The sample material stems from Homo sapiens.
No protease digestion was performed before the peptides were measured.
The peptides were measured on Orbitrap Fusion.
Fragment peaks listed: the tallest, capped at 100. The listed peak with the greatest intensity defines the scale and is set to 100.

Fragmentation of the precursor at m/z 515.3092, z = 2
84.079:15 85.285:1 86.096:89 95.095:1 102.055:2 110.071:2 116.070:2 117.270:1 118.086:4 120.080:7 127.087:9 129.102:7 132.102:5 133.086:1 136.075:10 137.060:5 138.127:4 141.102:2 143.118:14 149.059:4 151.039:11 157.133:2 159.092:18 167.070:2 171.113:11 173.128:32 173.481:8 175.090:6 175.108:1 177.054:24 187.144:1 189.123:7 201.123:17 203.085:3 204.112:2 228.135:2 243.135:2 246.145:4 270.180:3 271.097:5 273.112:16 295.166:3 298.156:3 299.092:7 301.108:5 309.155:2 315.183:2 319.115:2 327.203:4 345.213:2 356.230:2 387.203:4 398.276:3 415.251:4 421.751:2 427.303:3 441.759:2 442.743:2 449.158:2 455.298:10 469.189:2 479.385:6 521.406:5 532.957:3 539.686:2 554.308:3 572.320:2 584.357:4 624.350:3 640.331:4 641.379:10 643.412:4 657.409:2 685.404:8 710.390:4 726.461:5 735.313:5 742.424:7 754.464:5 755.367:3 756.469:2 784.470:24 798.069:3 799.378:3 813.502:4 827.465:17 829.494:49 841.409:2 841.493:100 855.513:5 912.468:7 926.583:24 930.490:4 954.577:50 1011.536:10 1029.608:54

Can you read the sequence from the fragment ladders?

The uncharged mass of the precursor at m/z 515.3092 (2+) is 1028.604 Da.

y fragments, read from the C-terminus, starting with one water and one proton (19.018):
y2 189.123: +170.105 = a gap (could be A + V, or G + L/I, in either order)
y3 246.145: +57.022 = G
y4 345.213: +99.068 = V
y? 643.412: +298.199 = a gap, not read here
y? 829.494: +186.082 = W
The last y ion falls 200.12 short of MH+, which corresponds to a gap (could be L/I + S, or T + V, in either order)

b ladder, read from the N-terminal end, beginning with a proton (1.007):
b2 201.123: +200.116 = a gap (could be L/I + S, or T + V, in either order)
b3 387.203: +186.080 = W
b5 572.320: +185.117 = a gap (could be G + K, in either order)
b6 685.404: +113.084 = L/I
b7 784.470: +99.066 = V
b8 841.493: +57.023 = G
b9 954.577: +113.084 = L/I
(MH+ - H2O) less the final b ion: 57.02 = G

Result: (200.116 Da)W(185.117 Da)LVGLG, incomplete where a mass is shown. Leu and Ile weigh the same, so both are written L.

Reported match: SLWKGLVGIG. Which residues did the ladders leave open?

Gap 200.116 -> SL (200.116)
Gap 185.117 -> KG (185.116)
Its calculated mass is 1028.602 Da, and the precursor gives 1028.604.

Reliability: 99%
Labelled peaks: b8 (841.493); imm L/I (86.096); parent (1029.608); b9 (954.577); y8 (829.494); a2 (173.128); b7 (784.470); a9 (926.583); imm W (159.092); b2 (201.123); imm K-NH3 (84.079); y2-H2O (171.113); b6 (685.404); y2 (189.123); a8 (813.502); y3 (246.145); y7 (643.412); b3 (387.203); y4-H2O (327.203); y8++ (415.251); int KGLV (398.276); b5-H2O (554.308); int GLV (270.180); b5 (572.320); a6 (657.409); y4 (345.213); int WK (315.183); y3-H2O (228.135)